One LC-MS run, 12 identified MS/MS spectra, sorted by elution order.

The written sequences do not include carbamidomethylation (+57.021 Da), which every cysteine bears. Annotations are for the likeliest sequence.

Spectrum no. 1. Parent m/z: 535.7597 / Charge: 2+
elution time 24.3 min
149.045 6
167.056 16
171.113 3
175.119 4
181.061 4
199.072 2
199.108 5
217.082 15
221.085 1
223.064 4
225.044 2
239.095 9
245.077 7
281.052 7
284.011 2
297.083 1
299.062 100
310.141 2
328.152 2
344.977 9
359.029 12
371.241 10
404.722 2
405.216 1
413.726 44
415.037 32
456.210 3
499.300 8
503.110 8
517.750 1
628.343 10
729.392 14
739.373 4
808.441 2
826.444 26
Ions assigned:
175.119,y1 +R
371.241,y3 +PV
499.300,y4 +Q
628.343,y5 +E
729.392,y6 +T
826.444,y7 +P
413.726,y7²⁺
245.077,b2 +DE
808.441,y7-H2O
404.722,y7-H2O²⁺
405.216,y7-NH3²⁺
217.082,a2
310.141,internal-EPT-H2O
328.152,internal-EPT
456.210,internal-PTEQ
Leading candidate: DEPTEQPVR [0.99]
Residues the ladder does not order: D1-E2, P7-V8

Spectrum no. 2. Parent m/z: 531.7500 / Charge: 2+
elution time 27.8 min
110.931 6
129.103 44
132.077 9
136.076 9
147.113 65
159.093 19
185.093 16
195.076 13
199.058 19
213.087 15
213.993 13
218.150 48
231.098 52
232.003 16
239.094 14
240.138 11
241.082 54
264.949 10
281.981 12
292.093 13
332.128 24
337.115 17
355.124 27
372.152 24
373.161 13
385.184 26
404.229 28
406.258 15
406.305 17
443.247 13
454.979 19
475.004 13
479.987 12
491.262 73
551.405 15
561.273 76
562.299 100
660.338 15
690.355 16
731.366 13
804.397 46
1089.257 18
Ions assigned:
147.113,y1 +K
218.150,y2 +A
404.229,y3 +W
491.262,y4 +S
562.299,y5 +A
690.355,y6 +Q
804.397,y7 +N
129.103,y1-H2O
241.082,b2-H2O
355.124,b3-H2O
231.098,a2
372.152,internal-ENQ
159.093,immonium W
Leading candidate: EENQASWAK [0.90]
Residues the ladder does not order: none

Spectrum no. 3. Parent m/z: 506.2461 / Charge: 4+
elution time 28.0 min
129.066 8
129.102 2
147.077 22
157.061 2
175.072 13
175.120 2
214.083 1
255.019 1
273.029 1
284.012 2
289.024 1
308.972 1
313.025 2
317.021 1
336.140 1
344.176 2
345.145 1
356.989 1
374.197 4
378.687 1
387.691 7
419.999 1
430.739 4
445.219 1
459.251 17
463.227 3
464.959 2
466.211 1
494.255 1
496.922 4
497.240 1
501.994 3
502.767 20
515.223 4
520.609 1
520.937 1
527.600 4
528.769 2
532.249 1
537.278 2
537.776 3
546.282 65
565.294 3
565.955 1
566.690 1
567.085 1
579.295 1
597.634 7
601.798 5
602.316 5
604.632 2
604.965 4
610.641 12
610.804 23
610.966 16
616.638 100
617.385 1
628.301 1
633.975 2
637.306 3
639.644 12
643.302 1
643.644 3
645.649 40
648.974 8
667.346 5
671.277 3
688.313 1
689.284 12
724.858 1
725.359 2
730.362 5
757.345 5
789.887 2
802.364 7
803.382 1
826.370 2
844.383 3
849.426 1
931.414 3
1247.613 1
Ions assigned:
463.227,y4
374.197,y6²⁺ +QR
430.739,y7²⁺ +L
459.251,y8²⁺ +G
502.767,y9²⁺ +S
546.282,y10²⁺ +S
610.804,y11²⁺ +E
667.346,y12²⁺ +L
724.858,y13²⁺ +D
597.634,y16³⁺ +GRE
616.638,y17³⁺ +G
645.649,y18³⁺ +S
175.072,b2 +SS
445.219,b5 +GGR
689.284,b7 +ED
345.145,b7²⁺
802.364,b8 +L
931.414,b9 +E
466.211,b9²⁺
610.641,b17³⁺
639.644,b18³⁺ +S
730.362,y6-NH3
494.255,y9-NH3²⁺
537.278,y10-H2O²⁺
601.798,y11-H2O²⁺
157.061,b2-H2O
214.083,b3-H2O
671.277,b7-H2O
336.140,b7-H2O²⁺
849.426,b16-H2O²⁺
147.077,a2
501.994,parent-NH3⁴⁺
725.359,y13²⁺+i
Leading candidate: SSGGREDLESSGLQRRNSS [0.99]
Residues the ladder does not order: G4-R5, Q14-R15, R16-N17

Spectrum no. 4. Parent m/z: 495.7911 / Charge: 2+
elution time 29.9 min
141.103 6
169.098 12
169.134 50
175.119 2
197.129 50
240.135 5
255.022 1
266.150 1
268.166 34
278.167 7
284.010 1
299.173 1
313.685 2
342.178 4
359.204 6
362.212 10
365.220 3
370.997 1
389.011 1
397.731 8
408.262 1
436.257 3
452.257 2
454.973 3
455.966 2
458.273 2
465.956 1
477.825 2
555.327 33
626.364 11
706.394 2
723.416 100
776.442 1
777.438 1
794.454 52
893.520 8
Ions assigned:
175.119,y1 +R
359.204,y3 +PS
458.273,y4 +V
555.327,y5 +P
278.167,y5²⁺
626.364,y6 +A
313.685,y6²⁺
723.416,y7 +P
362.212,y7²⁺
794.454,y8 +A
397.731,y8²⁺
893.520,y9 +V
197.129,b2 +PV
268.166,b3 +A
365.220,b4 +P
436.257,b5 +A
342.178,y3-NH3
706.394,y7-NH3
776.442,y8-H2O
169.134,a2
408.262,a5
141.103,internal-AP-CO
169.098,internal-AP
240.135,internal-APA
266.150,internal-PAP
Leading candidate: PVAPAPVPSR [0.99]
Residues the ladder does not order: P8-S9

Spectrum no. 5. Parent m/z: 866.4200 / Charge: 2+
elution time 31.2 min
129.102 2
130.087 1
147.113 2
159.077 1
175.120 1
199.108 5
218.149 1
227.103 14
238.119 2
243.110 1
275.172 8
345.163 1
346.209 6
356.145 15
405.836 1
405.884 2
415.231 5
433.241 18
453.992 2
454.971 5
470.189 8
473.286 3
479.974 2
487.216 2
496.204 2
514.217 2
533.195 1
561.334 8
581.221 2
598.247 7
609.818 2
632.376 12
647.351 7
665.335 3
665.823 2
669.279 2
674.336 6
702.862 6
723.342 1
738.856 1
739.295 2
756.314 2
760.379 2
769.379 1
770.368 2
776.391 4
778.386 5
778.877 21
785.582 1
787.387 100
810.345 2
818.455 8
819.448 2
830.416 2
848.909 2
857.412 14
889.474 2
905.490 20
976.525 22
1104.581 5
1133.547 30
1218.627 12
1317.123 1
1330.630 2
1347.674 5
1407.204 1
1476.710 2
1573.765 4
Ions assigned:
147.113,y1 +K
218.149,y2 +A
275.172,y3 +G
346.209,y4 +A
433.241,y5 +S
561.334,y6 +K
632.376,y7 +A
818.455,y8 +W
905.490,y9 +S
976.525,y10 +A
1104.581,y11 +Q
1218.627,y12 +N
609.818,y12²⁺
1347.674,y13 +E
674.336,y13²⁺
1476.710,y14 +E
738.856,y14²⁺
1573.765,y15 +P
787.387,y15²⁺
159.077,b2 +GT
514.217,b5 +PEE
756.314,b7 +NQ
129.102,y1-H2O
130.087,y1-NH3
415.231,y5-H2O
1330.630,y13-NH3
665.335,y13-H2O²⁺
665.823,y13-NH3²⁺
778.386,y15-H2O²⁺
778.877,y15-NH3²⁺
238.119,b3-H2O
496.204,b5-H2O
739.295,b7-NH3
857.412,parent-H2O²⁺
199.108,internal-TP
227.103,internal-PE
243.110,internal-NQ
356.145,internal-PEE
470.189,internal-PEEN
598.247,internal-PEENQ
Leading candidate: GTPEENQASWAKSAGAK [0.99]
Residues the ladder does not order: G1-T2

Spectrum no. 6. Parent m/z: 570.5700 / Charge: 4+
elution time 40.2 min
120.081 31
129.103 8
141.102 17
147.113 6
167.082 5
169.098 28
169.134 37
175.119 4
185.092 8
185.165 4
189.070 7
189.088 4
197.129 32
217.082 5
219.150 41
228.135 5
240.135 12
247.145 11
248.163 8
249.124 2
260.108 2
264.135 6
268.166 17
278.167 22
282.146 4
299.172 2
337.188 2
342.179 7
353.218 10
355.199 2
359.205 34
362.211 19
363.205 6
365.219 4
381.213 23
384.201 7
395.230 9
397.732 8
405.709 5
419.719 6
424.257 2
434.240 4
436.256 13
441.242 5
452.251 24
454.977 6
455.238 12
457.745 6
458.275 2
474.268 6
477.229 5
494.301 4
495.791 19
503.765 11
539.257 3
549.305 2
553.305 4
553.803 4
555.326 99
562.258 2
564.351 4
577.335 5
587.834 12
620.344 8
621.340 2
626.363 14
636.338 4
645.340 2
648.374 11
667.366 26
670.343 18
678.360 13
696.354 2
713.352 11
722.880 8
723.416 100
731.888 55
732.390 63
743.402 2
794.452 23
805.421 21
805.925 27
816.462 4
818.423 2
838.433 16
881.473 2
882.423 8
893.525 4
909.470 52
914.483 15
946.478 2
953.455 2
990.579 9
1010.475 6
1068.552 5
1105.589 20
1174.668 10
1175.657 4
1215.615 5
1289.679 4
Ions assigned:
175.119,y1 +R
359.205,y3 +PS
458.275,y4 +V
555.326,y5 +P
278.167,y5²⁺
626.363,y6 +A
723.416,y7 +P
362.211,y7²⁺
794.452,y8 +A
397.732,y8²⁺
893.525,y9 +V
990.579,y10 +P
495.791,y10²⁺
1174.668,y12 +PS
587.834,y12²⁺
217.082,b2 +SE
670.343,b6
384.201,b7²⁺ +P
838.433,b8 +A
419.719,b8²⁺
909.470,b9 +A
455.238,b9²⁺
503.765,b10²⁺ +P
1105.589,b11 +V
553.305,b11²⁺
1289.679,b13 +PS
645.340,b13²⁺
743.402,b15²⁺ +PV
342.179,y3-NH3
441.242,y4-NH3
636.338,b13-H2O²⁺
189.088,a2
881.473,a9
141.102,internal-PA-CO
167.082,internal-PS-H2O
169.098,internal-PA
169.134,internal-PV-CO
185.092,internal-PS
197.129,internal-PV
240.135,internal-PAA
264.135,internal-PSP-H2O
268.166,internal-VPA
282.146,internal-PSP
337.188,internal-PAAP
355.199,internal-EKP
365.219,internal-PVPA
381.213,internal-PVPS
436.256,internal-PVPAA
452.251,internal-PSPVA
549.305,internal-PSPVAP
577.335,internal-PVPSPV
553.803,b11²⁺+i
Leading candidate: SEEKPVPAAPVPSPVAPAPVPSR [0.90]
Residues the ladder does not order: S1-E2, E3-V6, P12-S13, P21-S22

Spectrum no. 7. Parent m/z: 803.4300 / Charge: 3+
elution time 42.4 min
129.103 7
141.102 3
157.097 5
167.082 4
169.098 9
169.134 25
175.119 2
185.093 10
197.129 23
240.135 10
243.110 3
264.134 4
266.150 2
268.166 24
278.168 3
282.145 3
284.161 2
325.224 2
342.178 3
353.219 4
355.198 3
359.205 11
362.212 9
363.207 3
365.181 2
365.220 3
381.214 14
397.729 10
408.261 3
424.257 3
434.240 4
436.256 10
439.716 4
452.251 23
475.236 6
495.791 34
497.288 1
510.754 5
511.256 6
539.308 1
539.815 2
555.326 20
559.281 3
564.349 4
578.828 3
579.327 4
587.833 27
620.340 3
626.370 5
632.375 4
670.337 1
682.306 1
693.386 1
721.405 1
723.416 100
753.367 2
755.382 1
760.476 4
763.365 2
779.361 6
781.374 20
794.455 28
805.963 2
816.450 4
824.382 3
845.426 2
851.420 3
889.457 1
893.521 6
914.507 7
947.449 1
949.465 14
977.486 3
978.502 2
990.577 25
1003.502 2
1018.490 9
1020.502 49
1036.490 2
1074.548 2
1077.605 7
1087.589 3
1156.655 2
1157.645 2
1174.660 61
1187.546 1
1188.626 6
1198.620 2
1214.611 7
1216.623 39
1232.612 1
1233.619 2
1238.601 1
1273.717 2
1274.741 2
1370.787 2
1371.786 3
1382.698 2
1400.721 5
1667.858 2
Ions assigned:
175.119,y1 +R
359.205,y3 +PS
555.326,y5 +PV
278.168,y5²⁺
626.370,y6 +A
723.416,y7 +P
362.212,y7²⁺
794.455,y8 +A
397.729,y8²⁺
893.521,y9 +V
990.577,y10 +P
495.791,y10²⁺
1077.605,y11 +S
539.308,y11²⁺
1174.660,y12 +P
587.833,y12²⁺
1370.787,y14 +PV
342.178,y3-NH3
1156.655,y12-H2O
1157.645,y12-NH3
578.828,y12-H2O²⁺
579.327,y12-NH3²⁺
682.306,b6-H2O
781.374,b7-H2O
439.716,b8-H2O²⁺
949.465,b9-H2O
475.236,b9-H2O²⁺
1020.502,b10-H2O
510.754,b10-H2O²⁺
559.281,b11-H2O²⁺
1216.623,b12-H2O
1400.721,b14-H2O
1667.858,b17-H2O
141.102,internal-PA-CO
157.097,internal-PS-CO
167.082,internal-PS-H2O
169.098,internal-PA
169.134,internal-PV-CO
185.093,internal-PS
197.129,internal-PV
240.135,internal-PAA
264.134,internal-PSP-H2O
266.150,internal-PAP
268.166,internal-VPA
282.145,internal-PSP
284.161,internal-VPS
325.224,internal-KPV
355.198,internal-EKP
365.220,internal-PVPA
381.214,internal-PVPS
436.256,internal-PVPAA
452.251,internal-PSPVA
511.256,b10-H2O²⁺+i
1371.786,y14+i
Leading candidate: Q[Deamidated]SEEKPVPAAPVPSPVAPAPVPSR [0.99]
Residues the ladder does not order: Q1-A10, P11-V12, P20-V21, P22-S23

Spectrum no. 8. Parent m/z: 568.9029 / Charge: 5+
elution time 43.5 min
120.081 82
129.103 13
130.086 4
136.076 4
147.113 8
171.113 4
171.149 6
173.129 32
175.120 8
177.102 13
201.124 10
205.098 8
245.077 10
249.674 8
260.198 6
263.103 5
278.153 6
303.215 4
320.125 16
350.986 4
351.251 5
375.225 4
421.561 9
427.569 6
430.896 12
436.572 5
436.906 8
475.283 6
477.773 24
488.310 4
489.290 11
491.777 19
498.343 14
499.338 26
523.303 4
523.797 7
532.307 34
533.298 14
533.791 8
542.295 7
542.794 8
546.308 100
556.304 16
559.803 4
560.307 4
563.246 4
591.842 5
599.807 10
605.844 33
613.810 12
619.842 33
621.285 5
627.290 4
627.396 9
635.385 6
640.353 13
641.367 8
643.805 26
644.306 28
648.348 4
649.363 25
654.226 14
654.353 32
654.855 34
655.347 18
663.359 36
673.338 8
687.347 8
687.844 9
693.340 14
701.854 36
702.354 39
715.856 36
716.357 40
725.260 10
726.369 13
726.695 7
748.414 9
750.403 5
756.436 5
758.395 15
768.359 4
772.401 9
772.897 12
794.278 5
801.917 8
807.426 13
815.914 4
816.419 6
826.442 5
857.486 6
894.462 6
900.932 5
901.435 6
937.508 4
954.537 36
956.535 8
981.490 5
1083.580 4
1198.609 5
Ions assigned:
147.113,y1 +K
303.215,y2 +R
499.338,y4 +PV
627.396,y5 +Q
756.436,y6 +E
857.486,y7 +T
954.537,y8 +P
477.773,y8²⁺
1083.580,y9 +E
542.295,y9²⁺
1198.609,y10 +D
599.807,y10²⁺
673.338,y11²⁺ +F
701.854,y12²⁺ +G
758.395,y13²⁺ +L
801.917,y14²⁺ +S
489.290,b10²⁺
546.308,b11²⁺ +N
619.842,b12²⁺ +F
663.359,b13²⁺ +S
748.414,b15²⁺ +LG
129.103,y1-H2O
130.086,y1-NH3
937.508,y8-NH3
693.340,y12-NH3²⁺
351.251,b3-H2O
654.353,b13-H2O²⁺
171.113,internal-LG
173.129,internal-SL-CO
177.102,internal-GF-CO
201.124,internal-SL
205.098,internal-GF
245.077,internal-DE
263.103,internal-FD
320.125,internal-GFD
120.081,immonium F
542.794,y9²⁺+i
654.855,b13-H2O²⁺+i
702.354,y12²⁺+i
Leading candidate: RVLRPPGGGSNFSLGFDEPTEQPVRK [0.99]
Residues the ladder does not order: R1-S10, P23-V24

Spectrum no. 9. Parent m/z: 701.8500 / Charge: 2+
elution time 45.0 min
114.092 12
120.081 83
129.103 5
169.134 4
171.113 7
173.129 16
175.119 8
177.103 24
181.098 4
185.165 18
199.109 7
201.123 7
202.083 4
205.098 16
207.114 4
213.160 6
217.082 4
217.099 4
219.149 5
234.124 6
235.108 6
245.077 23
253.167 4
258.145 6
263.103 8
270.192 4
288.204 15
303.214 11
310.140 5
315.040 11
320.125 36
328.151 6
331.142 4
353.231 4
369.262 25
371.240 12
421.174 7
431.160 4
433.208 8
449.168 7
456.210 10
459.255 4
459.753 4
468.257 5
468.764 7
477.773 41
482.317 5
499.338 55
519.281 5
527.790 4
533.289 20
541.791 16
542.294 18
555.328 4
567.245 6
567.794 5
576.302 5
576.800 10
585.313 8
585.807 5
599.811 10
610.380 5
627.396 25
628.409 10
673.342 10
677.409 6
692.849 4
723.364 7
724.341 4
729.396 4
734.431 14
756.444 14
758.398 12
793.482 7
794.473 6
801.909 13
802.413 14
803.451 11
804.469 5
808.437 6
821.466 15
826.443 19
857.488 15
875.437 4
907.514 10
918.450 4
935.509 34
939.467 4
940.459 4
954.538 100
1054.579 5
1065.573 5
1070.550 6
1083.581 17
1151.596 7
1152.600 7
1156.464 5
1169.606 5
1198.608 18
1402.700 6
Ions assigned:
303.214,y2 +RK
499.338,y4 +PV
627.396,y5 +Q
756.444,y6 +E
857.488,y7 +T
954.538,y8 +P
477.773,y8²⁺
1083.581,y9 +E
542.294,y9²⁺
1198.608,y10 +D
599.811,y10²⁺
673.342,y11²⁺ +F
205.098,b2 +GF
320.125,b3 +D
449.168,b4 +E
129.103,y1-H2O
468.764,y8-H2O²⁺
1065.573,y9-H2O
533.289,y9-H2O²⁺
431.160,b4-H2O
177.103,a2
421.174,a4
692.849,parent-H2O²⁺
1402.700,parent
171.113,internal-PT-CO
181.098,internal-PT-H2O
199.109,internal-PT
217.082,internal-DE-CO
235.108,internal-FD-CO
245.077,internal-DE
263.103,internal-FD
310.140,internal-EPT-H2O
328.151,internal-EPT
353.231,internal-PVR
456.210,internal-PTEQ
120.081,immonium F
Leading candidate: GFDEPTEQPVRK [0.99]
Residues the ladder does not order: P9-V10, R11-K12

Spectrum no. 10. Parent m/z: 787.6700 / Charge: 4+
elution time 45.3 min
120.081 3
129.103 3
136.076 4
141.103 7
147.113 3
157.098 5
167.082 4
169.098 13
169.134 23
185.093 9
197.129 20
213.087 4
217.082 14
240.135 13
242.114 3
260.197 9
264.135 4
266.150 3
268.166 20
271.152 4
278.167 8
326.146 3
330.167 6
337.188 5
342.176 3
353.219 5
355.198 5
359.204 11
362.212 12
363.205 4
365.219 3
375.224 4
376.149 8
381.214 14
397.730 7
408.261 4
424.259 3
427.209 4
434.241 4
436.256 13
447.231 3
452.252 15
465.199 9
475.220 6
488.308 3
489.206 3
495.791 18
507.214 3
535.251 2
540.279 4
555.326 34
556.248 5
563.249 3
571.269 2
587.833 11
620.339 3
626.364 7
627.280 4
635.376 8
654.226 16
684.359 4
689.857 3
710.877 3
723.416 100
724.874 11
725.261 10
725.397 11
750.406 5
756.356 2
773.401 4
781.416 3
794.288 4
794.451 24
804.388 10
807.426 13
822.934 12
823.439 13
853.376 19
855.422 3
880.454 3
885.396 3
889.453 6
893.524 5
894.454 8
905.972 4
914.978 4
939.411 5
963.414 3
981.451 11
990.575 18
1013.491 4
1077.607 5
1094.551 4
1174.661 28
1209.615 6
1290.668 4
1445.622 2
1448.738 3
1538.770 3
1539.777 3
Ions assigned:
359.204,y3 +PSR
555.326,y5 +PV
278.167,y5²⁺
626.364,y6 +A
723.416,y7 +P
362.212,y7²⁺
794.451,y8 +A
397.730,y8²⁺
893.524,y9 +V
990.575,y10 +P
495.791,y10²⁺
1077.607,y11 +S
1174.661,y12 +P
587.833,y12²⁺
217.082,b2 +TD
330.167,b3 +L
571.269,b6 +PGS
684.359,b7 +L
1538.770,b15
889.453,b18²⁺ +PAA
342.176,y3-NH3
880.454,b18-H2O²⁺
240.135,internal-PAA
242.114,internal-PGS
266.150,internal-PAP
268.166,internal-LPG
337.188,internal-PAAP
355.198,internal-EKP
365.219,internal-PVPA
381.214,internal-PVPS
436.256,internal-PVPAA
452.252,internal-PSPVA
540.279,internal-PGSLGQ
1539.777,b15+i
Leading candidate: TDLPGSLGQSEEKPVPAAPVPSPVAPAPVPSR [0.90]
Residues the ladder does not order: T1-D2, P4-S6, G8-V15, P16-A18, P19-V20, P28-V29, P30-R32

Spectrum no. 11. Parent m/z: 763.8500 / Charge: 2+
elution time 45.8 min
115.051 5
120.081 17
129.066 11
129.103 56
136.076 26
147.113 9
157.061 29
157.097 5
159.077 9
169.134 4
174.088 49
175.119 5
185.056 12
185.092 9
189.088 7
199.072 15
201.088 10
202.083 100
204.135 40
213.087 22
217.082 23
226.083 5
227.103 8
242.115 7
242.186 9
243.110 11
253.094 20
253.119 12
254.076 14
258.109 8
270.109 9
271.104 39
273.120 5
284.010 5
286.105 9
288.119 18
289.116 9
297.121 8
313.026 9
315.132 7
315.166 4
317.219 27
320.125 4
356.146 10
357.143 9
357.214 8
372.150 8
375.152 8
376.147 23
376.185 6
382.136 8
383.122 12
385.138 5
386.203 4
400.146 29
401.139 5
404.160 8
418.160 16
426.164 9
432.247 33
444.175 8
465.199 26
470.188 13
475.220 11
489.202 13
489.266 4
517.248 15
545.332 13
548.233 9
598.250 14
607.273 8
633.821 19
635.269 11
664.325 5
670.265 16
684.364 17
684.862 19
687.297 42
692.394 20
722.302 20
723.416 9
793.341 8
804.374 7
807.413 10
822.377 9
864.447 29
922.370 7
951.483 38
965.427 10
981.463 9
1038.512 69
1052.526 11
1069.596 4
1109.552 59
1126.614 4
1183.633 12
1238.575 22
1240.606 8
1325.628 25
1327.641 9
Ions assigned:
204.135,y2 +KG
317.219,y3 +L
432.247,y4 +D
545.332,y5 +L
692.394,y6 +F
864.447,y8 +GD
951.483,y9 +S
1038.512,y10 +S
1109.552,y11 +A
1325.628,y13 +SE
202.083,b2 +NS
289.116,b3 +S
418.160,b4 +E
489.202,b5 +A
185.056,b2-NH3
271.104,b3-H2O
400.146,b4-H2O
174.088,a2
159.077,internal-AS
189.088,internal-SE-CO
199.072,internal-SE-H2O
201.088,internal-EA
217.082,internal-SE
242.186,internal-LK
270.109,internal-SEA-H2O
288.119,internal-SEA
320.125,internal-GDF
357.214,internal-DLK
375.152,internal-SSEA
376.185,internal-DFL
120.081,immonium F
Leading candidate: NSSEASSGDFLDLKG [0.99]
Residues the ladder does not order: N1-S2, G8-D9, K14-G15

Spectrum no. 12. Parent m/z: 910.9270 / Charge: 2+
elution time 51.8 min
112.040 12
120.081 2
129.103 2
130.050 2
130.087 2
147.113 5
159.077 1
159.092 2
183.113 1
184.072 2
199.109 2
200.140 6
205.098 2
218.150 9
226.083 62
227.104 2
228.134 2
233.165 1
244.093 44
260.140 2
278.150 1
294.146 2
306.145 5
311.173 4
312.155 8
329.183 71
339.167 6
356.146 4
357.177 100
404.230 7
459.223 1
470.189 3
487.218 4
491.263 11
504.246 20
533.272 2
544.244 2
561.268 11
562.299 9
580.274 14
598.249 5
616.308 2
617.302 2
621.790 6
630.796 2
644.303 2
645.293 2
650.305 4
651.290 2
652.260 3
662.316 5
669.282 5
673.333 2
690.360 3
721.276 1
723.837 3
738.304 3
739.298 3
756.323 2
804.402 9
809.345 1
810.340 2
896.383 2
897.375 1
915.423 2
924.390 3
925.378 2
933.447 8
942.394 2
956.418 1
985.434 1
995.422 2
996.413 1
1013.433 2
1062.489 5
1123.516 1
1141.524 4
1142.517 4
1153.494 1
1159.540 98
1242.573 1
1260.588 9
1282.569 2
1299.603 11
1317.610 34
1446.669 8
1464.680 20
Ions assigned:
147.113,y1 +K
218.150,y2 +A
404.230,y3 +W
491.263,y4 +S
562.299,y5 +A
690.360,y6 +Q
804.402,y7 +N
933.447,y8 +E
1062.489,y9 +E
1159.540,y10 +P
580.274,y10²⁺
1260.588,y11 +T
630.796,y11²⁺
1317.610,y12 +G
1464.680,y13 +F
130.050,b1 +[Acetyl]-S
244.093,b2 +N
357.177,b3 +I
504.246,b4 +F
561.268,b5 +G
662.316,b6 +T
129.103,y1-H2O
130.087,y1-NH3
200.140,y2-H2O
673.333,y6-NH3
1141.524,y10-H2O
1142.517,y10-NH3
1242.573,y11-H2O
621.790,y11-H2O²⁺
1299.603,y12-H2O
650.305,y12-H2O²⁺
1446.669,y13-H2O
723.837,y13-H2O²⁺
226.083,b2-H2O
339.167,b3-H2O
487.218,b4-NH3
544.244,b5-NH3
644.303,b6-H2O
645.293,b6-NH3
329.183,a3
533.272,a5
159.077,internal-GT
199.109,internal-TP
205.098,internal-FG
227.104,internal-PE
228.134,internal-NI
306.145,internal-FGT
356.146,internal-PEE
470.189,internal-PEEN
598.249,internal-PEENQ
669.282,internal-PEENQA
120.081,immonium F
159.092,immonium W
Leading candidate: [Acetyl]-SNIFGTPEENQASWAK [0.99]
Residues the ladder does not order: none

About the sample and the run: Taxon: Homo sapiens. Fragmentation: HCD.